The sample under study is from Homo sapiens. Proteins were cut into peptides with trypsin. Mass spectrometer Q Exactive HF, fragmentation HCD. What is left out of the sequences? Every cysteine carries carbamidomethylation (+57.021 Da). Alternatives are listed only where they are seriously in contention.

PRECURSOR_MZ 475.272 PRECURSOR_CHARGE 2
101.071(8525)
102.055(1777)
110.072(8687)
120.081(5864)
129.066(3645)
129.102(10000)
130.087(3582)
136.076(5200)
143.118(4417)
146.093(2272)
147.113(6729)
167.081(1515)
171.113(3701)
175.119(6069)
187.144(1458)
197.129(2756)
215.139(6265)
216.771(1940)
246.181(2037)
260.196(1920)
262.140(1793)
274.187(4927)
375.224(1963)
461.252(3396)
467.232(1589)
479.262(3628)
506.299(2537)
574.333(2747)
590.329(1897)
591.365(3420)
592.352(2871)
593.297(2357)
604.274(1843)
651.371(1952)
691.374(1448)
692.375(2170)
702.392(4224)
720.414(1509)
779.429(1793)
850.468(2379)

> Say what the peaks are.
147.113 [y1 +K]; 262.140 [y2 +D]; 375.224 [y3 +L]; 651.371 [y5 +YL]; 779.429 [y6 +Q]; 850.468 [y7 +A]; 171.113 [b2 +VA]; 129.102 [y1-H2O]; 130.087 [y1-NH3]; 143.118 [a2]; 101.071 [Q immonium]; 136.076 [Y immonium]

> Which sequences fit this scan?
VAQYLLDK, probability 0.99

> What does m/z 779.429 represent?
m/z: 779.429 | Ion: y6 | Description: the last 6 residues (QYLLDK), charge 1+